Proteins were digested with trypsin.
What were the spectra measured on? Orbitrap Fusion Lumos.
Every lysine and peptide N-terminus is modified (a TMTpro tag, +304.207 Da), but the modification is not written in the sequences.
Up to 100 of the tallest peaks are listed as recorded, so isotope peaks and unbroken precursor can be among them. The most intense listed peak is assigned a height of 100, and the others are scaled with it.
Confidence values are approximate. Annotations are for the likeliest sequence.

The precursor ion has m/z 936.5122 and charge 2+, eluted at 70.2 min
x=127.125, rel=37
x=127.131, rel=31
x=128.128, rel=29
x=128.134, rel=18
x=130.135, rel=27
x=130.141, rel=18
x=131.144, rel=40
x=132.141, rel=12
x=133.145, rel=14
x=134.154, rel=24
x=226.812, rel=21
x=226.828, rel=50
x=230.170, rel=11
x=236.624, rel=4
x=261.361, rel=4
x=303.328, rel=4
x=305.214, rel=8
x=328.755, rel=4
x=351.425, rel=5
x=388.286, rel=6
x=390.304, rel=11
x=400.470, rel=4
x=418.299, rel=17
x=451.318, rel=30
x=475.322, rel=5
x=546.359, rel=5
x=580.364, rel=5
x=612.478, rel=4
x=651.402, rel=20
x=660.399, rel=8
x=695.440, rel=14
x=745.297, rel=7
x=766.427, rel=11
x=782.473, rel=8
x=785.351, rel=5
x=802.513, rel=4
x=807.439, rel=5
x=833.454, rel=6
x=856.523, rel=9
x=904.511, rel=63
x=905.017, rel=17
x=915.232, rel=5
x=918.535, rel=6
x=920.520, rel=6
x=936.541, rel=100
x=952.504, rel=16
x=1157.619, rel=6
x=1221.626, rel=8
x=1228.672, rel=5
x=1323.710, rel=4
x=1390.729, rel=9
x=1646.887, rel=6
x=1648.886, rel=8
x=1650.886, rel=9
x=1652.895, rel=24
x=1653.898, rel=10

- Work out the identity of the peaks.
  904.511 precursor-CH4SO++, 131.144 tag reporter, 127.125 tag reporter, 127.131 tag reporter, 451.318 y1, 128.128 tag reporter, 130.135 tag reporter, 134.154 tag reporter, 651.402 y3, 130.141 tag reporter, 128.134 tag reporter, 905.017 precursor-CH4SO++ isotope, 418.299 b1, 952.504 y5, 133.145 tag reporter, 132.141 tag reporter, 766.427 y4, 390.304 a1, 856.523 b6-CH4SO, 1390.729 y10-CH4SO, 660.399 b4, 305.214 whole tag, 1221.626 b8, 920.520 b6, 546.359 b3, 807.439 b5, 475.322 b2, 580.364 y2, 1228.672 b9-CH4SO

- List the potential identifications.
  IGANM[Oxidation]IWDAEK, very strong, 99%

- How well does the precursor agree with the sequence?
  Theoretical m/z 936.5127; mass error -0.5 ppm.

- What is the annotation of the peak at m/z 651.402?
  m/z 651.402 is labelled y3, which refers to the last 3 residues (AEK), charge 1+.

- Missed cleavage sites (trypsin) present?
  No site was missed.

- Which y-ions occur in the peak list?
  y1, y2, y3, y4 and y5.